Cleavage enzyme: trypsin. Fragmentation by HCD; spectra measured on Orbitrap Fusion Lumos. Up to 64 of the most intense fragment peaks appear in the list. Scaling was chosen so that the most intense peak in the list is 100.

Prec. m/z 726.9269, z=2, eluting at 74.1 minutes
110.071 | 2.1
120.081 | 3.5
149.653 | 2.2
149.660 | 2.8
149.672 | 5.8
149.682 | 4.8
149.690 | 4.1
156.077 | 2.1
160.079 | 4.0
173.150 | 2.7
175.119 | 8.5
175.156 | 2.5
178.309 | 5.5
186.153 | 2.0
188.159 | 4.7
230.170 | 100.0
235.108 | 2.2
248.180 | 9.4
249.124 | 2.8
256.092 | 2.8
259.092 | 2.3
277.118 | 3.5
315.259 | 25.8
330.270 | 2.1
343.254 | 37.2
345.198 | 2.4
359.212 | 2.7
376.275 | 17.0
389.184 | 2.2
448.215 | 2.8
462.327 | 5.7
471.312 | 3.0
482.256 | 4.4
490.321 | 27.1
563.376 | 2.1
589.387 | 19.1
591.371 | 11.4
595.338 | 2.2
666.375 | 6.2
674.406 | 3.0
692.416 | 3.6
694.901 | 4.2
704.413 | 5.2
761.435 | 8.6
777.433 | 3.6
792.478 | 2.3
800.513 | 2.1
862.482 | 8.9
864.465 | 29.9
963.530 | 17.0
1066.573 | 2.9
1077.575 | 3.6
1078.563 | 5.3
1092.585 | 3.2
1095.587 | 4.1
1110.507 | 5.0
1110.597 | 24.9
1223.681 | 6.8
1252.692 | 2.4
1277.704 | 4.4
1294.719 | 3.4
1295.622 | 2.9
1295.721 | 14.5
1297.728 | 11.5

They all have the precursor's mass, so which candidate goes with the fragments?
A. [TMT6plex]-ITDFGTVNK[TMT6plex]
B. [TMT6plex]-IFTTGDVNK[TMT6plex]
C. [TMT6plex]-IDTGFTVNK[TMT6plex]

Answer: B

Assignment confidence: confident, 99%
What each peak is: 376.275: y1, 589.387: y3, 704.413: y4, 761.435: y5, 862.482: y6, 1110.597: y8, 343.254: b1, 490.321: b2, 591.371: b3, 692.416: b4, 864.465: b6, 963.530: b7, 1077.575: b8, 1092.585: y8-H2O, 674.406: b4-H2O, 315.259: a1, 462.327: a2, 563.376: a3, 249.124: internal FT, 120.081: immonium F, 230.170: tag ion